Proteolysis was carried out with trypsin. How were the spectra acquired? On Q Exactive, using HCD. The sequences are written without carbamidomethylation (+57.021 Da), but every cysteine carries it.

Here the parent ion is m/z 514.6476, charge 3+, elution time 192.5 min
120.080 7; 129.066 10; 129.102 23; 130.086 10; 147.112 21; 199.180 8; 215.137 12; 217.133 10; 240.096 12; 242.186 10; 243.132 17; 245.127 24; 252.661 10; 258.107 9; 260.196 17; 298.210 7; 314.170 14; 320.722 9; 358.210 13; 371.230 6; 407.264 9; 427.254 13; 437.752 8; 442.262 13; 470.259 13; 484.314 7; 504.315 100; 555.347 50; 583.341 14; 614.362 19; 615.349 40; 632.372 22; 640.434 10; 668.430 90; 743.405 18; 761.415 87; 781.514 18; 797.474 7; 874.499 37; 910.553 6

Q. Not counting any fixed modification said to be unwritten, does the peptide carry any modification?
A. The answer is no.

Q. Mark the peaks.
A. 147.112 (y1), 260.196 (y2), 407.264 (y3), 504.315 (y4), 252.661 (y4^2), 632.372 (y5), 761.415 (y6), 874.499 (y7), 437.752 (y7^2), 242.186 (b2), 371.230 (b3), 484.314 (b4), 555.347 (b5), 668.430 (b6), 781.514 (b7), 910.553 (b8), 129.102 (y1-H2O), 130.086 (y1-NH3), 615.349 (y5-NH3), 743.405 (y6-H2O), 640.434 (a6), 215.137 (EL-CO internal), 217.133 (PF-CO internal), 240.096 (EQ-H2O internal), 243.132 (EL internal), 245.127 (PF internal), 258.107 (EQ internal), 298.210 (LAL internal), 314.170 (ELA internal), 358.210 (PFI internal), 427.254 (ELAL internal), 442.262 (KELA internal), 120.080 (immonium F)

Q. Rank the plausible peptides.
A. LKELALLEQPFIK
How sure: near certain, 99%
Close rivals: n/a

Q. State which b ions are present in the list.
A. b2, b3, b4, b5, b6, b7 and b8.

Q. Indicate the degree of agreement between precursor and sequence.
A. The calculated value is m/z 514.6482, and the resulting error is -1.2 ppm.

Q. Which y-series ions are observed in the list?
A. y1, y2, y3, y4, y5, y6 and y7.